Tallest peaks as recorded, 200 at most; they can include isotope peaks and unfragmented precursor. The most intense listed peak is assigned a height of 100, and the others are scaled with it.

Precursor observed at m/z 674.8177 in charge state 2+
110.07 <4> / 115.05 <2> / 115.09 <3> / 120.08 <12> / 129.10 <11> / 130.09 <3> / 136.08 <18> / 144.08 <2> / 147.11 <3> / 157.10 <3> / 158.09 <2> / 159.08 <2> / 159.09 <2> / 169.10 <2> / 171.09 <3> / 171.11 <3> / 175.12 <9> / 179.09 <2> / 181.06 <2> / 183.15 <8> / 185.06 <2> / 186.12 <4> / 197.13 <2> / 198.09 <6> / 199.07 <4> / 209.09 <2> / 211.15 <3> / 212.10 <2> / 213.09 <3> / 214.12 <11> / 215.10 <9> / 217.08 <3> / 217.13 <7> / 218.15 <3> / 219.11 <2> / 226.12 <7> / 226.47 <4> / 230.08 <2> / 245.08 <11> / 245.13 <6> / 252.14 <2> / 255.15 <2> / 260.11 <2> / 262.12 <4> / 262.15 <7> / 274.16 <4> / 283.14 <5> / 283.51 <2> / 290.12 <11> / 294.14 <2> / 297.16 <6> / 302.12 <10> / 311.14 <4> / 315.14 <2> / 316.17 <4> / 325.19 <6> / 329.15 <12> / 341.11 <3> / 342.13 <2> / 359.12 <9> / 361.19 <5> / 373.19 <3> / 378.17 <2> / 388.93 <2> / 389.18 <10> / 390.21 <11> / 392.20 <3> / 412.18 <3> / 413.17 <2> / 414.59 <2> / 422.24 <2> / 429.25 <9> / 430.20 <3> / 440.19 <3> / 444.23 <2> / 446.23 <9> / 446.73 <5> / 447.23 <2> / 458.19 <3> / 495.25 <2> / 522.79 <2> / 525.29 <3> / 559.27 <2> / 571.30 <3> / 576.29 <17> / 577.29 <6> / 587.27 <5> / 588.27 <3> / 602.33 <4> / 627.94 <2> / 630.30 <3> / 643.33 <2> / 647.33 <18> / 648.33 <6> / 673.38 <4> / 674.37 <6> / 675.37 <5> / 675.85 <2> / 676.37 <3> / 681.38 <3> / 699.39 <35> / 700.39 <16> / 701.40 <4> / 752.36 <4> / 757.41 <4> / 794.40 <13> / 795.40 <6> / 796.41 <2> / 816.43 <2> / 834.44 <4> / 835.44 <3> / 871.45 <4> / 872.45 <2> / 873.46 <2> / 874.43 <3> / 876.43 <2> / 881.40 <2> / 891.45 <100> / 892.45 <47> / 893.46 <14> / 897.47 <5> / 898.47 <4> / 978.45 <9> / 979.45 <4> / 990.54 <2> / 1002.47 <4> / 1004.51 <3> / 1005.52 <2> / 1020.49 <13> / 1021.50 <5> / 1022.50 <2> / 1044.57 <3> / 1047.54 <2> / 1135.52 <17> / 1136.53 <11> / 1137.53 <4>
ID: GGVDEPFAWQSR
Estimated confidence: 99%
Elemental formula: C60H85N17O19; Monoisotopic mass: 1347.6208 Da; Intensity explained: 55%; Bond coverage: 10 of 11; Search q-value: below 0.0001; Measured neutral mass: 1347.621 Da; Stretches of unproven order: none
Explained peaks:
115.05 b2+
120.08 imm F
129.10 int(GV-CO)
157.10 int(GV)
158.09 y1-NH3+
159.09 imm W
175.12 y1+
186.12 a3+
214.12 b3+
215.10 int(VD)
217.08 int(DE-CO)
219.11 int(FA)
245.08 int(DE)
245.13 y2-NH3+
262.15 y2+
311.14 b4-H2O+
315.14 int(WQ)
316.17 int(PFA)
329.15 b4+
342.13 int(DEP)
373.19 y3-NH3+
389.18 y6-NH3++
390.21 y3+
430.20 a5+
440.19 b5-H2O+
446.23 y7++
446.73 y7++ iso1
458.19 b5+
559.27 y4-NH3+
576.29 y4+
577.29 y4+ iso1
630.30 y5-NH3+
647.33 y5+
648.33 y5+ iso1
794.40 y6+
795.40 y6+ iso1
796.41 y6+ iso2
874.43 y7-NH3+
891.45 y7+
892.45 y7+ iso1
893.46 y7+ iso2
1002.47 y8-H2O+
1020.49 y8+
1135.52 y9+
1136.53 y9+ iso1
1137.53 y9+ iso2

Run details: The digestion used trypsin. Fragmentation used: HCD.